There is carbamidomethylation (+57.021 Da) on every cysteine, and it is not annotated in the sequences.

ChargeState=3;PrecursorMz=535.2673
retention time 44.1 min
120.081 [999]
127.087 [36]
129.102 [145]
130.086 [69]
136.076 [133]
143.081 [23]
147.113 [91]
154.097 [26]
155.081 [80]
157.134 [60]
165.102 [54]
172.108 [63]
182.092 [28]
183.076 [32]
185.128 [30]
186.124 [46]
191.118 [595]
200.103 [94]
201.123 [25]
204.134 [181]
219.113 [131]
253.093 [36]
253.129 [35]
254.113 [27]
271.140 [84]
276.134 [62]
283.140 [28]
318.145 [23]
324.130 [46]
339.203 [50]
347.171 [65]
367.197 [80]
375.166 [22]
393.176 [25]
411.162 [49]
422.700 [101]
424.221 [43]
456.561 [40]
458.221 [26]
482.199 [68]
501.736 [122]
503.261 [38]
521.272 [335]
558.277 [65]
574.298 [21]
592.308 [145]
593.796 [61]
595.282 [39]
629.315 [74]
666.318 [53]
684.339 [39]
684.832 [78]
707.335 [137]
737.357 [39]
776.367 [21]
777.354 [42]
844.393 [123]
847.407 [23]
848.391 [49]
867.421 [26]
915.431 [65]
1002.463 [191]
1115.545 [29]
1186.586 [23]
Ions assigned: 147.11: y(1) | 204.13: y(2) | 367.20: y(3) | 424.22: y(4) | 521.27: y(5) | 592.31: y(6) | 707.34: y(7) | 844.39: y(8) | 422.70: y(8)++ | 915.43: y(9) | 458.22: y(9)++ | 1002.46: y(10) | 501.74: y(10)++ | 1115.55: y(11) | 558.28: y(11)++ | 1186.59: y(12) | 593.80: y(12)++ | 629.32: y(13)++ | 219.11: b(2) | 347.17: b(3) | 129.10: y(1)-H2O | 130.09: y(1)-NH3 | 186.12: y(2)-H2O | 684.34: y(14)-H2O++ | 684.83: y(14)-NH3++ | 191.12: a(2) | 127.09: int. PG-CO | 143.08: int. AA | 155.08: int. PG | 157.13: int. AI-CO | 172.11: int. QA-CO | 185.13: int. AI | 200.10: int. QA | 201.12: int. IS | 253.09: int. HD | 271.14: int. QAA | 276.13: int. FQ | 318.15: int. PGY | 324.13: int. AHD | 375.17: int. PGYG | 411.16: int. SAHD | 120.08: immonium F | 136.08: immonium Y
Candidate sequences: {"AFQAAISAHDAPGYGK": "secure, 99%"}
Elemental formula: C72H106N20O22
Cleavages seen: 14 of 15
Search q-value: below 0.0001
Organism: Dicentrarchus labrax
Neutral mass: 1602.780 Da
Residues the ladder does not order: A1-F2

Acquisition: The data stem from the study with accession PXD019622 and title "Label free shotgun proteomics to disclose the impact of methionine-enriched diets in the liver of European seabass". Species: Dicentrarchus labrax. Sample details: material: liver; time: 85 days of feeding. Digested with trypsin. The measurements were made on Q Exactive.